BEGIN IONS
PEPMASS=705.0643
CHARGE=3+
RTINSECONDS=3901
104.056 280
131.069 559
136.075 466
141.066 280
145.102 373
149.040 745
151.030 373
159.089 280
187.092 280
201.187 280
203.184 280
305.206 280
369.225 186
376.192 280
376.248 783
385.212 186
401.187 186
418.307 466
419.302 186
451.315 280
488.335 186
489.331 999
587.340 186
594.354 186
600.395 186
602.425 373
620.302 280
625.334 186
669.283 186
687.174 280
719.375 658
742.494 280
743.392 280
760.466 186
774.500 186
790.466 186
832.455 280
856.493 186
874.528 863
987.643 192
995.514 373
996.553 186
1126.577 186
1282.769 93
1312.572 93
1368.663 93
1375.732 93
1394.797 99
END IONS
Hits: {"(+304.21)-AIIASNIMYIVGQYPR": "99%"}
PTMs: an iTRAQ 8-plex tag on the N-terminus
Monoisotopic mass: 2112.1708 Da
Precursor error: +0.1 ppm
Backbone bonds with an ion: 8 of 15
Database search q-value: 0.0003
Organism: Homo sapiens
Fragment matches: 489.331 = b2+, 874.528 = b6+, 376.248 = b1+, 719.375 = y6+, 136.075 = imm Y, 602.425 = b3+, 995.514 = y8+, 832.455 = y7+, 1126.577 = y9+, 1394.797 = b10+

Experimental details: organism=Homo sapiens. Experimental condition: strain: Calu-3; material: cells. The protease here was trypsin. Instrument used: TripleTOF 5600.